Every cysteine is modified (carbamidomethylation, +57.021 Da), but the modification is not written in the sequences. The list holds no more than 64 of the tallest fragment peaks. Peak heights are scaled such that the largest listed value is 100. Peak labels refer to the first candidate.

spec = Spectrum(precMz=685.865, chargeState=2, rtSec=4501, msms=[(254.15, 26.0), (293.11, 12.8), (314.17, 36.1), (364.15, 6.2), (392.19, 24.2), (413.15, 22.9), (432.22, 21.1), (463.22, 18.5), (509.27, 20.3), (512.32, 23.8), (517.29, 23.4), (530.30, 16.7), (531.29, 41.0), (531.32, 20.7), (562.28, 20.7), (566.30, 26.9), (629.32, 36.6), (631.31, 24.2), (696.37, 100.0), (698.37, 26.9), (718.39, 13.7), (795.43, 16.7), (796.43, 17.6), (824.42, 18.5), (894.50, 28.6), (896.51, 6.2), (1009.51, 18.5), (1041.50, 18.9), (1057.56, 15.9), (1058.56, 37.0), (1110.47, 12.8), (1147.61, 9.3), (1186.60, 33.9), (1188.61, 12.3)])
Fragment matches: y6 = 696.37, y7 = 795.43, y8 = 894.50, y9 = 1057.56, y10 = 1186.60, y11^2+ = 629.32, b3 = 314.17, int AEYV = 463.22
Potential peptides:
- IAEYVVSLFDSK [99%]
Chemical formula: C64H99N13O20
Calculated mass: 1369.7129 Da
Bond coverage: 6 of 11
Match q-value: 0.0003
Protein's organism: Flavobacterium johnsoniae

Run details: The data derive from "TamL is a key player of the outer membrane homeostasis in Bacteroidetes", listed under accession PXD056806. Sample source (organism): Flavobacterium johnsoniae. Experimental condition: medium: CYE medium. Proteolysis was carried out with trypsin. Acquisition was done on timsTOF Pro.